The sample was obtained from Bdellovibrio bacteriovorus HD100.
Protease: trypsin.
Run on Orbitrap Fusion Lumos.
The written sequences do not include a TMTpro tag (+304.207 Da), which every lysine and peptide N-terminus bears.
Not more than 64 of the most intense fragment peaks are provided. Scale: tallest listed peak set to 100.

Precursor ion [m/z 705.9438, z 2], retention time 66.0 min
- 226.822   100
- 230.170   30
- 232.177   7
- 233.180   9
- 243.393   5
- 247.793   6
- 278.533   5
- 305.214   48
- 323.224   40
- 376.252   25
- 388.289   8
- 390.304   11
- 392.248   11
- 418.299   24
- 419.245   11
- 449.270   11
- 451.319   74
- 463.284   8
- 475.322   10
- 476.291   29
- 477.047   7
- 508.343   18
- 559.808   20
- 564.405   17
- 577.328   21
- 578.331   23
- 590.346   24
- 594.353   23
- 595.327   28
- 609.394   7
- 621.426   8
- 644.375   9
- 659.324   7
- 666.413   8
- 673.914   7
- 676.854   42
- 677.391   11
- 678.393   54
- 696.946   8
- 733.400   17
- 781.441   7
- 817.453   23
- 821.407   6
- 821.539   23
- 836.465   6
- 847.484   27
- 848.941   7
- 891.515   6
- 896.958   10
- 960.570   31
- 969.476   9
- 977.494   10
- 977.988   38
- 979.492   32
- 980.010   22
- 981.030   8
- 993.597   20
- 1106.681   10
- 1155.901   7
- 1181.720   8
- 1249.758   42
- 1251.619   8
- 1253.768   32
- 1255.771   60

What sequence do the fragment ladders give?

The uncharged mass of the precursor at m/z 705.9438 (2+) is 1409.873 Da.

The y ladder begins at 19.018 (water plus a proton) and is read from the C-terminus:
y1 451.319: +432.301 = K(+304.21)
y2 564.405: +113.086 = L/I
y 821.539: +257.134 = a gap that fits A + W, or R + T (order open)
y 993.597: +172.058 = a gap that fits D + G (order open)
Last y ion to whole peptide (MH+): 417.28 = L/I with the terminal +304.21

Reading the b ions from the N-terminus, with a proton (1.007) as the start:
b1 418.299: +417.292 = L/I with the terminal +304.21
b2 475.322: +57.023 = G
b3 590.346: +115.024 = D
b 847.484: +257.138 = a gap that fits R + T (order open)
b 960.570: +113.086 = L/I
The whole peptide (MH+ - H2O) lies 432.30 above the last b ion, matching K(+304.21)

That gives LGD<gap 257.138>LK; these steps do not settle the rest. L = Leu or Ile.

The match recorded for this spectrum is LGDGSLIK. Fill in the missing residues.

257.138: GSL, 257.138 by calculation
The whole peptide comes to 1409.874 Da, against 1409.873 measured.

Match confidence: fairly high
Labelled peaks:
y1+	451.319
y2+	564.405
y5+	821.539
y7+	993.597
b1+	418.299
b2+	475.322
b3+	590.346
b6+	847.484
b7+	960.570
a1+	390.304
parent-H2O++	696.946
tag ion	305.214